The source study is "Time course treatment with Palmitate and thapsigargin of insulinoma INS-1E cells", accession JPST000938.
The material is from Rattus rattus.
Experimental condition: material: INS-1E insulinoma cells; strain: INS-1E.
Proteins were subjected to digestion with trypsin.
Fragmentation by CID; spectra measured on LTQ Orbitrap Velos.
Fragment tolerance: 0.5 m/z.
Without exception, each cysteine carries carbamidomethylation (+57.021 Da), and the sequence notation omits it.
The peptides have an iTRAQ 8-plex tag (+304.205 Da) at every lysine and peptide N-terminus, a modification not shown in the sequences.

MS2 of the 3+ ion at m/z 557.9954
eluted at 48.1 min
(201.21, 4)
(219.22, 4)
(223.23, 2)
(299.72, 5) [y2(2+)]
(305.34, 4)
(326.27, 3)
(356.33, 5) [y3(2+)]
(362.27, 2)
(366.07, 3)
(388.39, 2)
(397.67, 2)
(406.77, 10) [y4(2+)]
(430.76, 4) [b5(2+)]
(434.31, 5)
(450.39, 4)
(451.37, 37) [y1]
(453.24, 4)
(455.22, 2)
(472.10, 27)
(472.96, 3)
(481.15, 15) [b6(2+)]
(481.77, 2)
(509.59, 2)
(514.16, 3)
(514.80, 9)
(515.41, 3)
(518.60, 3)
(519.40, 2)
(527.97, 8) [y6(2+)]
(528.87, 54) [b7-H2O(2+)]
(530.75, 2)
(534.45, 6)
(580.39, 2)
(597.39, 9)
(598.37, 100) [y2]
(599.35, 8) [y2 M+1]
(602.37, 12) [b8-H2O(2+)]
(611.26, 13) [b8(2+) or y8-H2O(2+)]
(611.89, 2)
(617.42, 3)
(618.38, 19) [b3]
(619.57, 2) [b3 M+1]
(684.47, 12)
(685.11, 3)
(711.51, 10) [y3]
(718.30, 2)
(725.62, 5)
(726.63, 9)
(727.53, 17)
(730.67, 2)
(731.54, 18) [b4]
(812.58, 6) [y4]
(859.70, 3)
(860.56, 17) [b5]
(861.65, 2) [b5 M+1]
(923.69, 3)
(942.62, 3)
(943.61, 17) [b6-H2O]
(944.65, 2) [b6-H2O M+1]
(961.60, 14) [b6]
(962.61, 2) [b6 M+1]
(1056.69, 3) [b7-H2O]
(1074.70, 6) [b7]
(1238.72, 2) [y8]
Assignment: ELALETLM(ox)K - very strong
Molecular formula: C60[13C]14H130N16[15N]2O22S | Calculated mass: 1670.9738 Da | Explained intensity: 69% | From protein: Nucleolar complex protein 4 homolog (Noc4l, Q5I0I8) | Location: 116-124